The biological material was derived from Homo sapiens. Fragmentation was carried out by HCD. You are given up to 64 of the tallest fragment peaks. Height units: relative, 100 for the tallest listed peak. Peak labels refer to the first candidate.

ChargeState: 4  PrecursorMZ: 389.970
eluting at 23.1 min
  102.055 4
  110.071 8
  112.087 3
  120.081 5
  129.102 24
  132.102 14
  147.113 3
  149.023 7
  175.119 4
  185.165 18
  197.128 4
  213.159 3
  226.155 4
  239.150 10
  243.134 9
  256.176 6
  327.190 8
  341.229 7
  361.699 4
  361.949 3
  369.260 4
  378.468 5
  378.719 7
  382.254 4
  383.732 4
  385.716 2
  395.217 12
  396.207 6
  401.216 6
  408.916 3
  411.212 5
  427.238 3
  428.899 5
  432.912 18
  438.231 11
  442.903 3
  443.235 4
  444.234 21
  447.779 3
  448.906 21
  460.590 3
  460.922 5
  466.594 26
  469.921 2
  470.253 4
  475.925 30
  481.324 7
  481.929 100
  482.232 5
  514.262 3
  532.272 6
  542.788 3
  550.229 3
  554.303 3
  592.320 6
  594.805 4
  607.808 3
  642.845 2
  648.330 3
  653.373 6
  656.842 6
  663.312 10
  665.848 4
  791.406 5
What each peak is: 132.102 [y1], 532.272 [y4], 663.312 [y5], 791.406 [y6], 396.207 [y6 2+], 482.232 [y8 2+], 594.805 [y10 2+], 448.906 [y11 3+], 481.929 [y12 3+], 361.699 [y12 4+], 213.159 [b2], 369.260 [b3], 383.732 [b7 2+], 447.779 [b8 2+], 432.912 [b11 3+], 475.925 [b12 3+], 243.134 [y2-H2O], 514.262 [y4-H2O], 185.165 [a2], 385.716 [precursor-NH3 4+], 226.155 [internal PK], 256.176 [internal VR], 382.254 [internal RPK], 481.324 [internal VRPK], 102.055 [imm. E], 112.087 [imm. R-NH3], 361.949 [y12 4+ iso1]
Suggested sequence: LVRPKGDKMRDEL (very strong)
Chemical formula: C66H117N21O20S
Theoretical neutral mass: 1555.8504 Da
Share of listed intensity explained: 55%
Backbone bonds with an ion: 9 of 12
Protein: Serpin H1 (SERPINH1, P50454)
Position in protein: 406-418
Neutral mass: 1555.851 Da
Residues the ladder does not order: P4-K5, G6-D7, R10-D11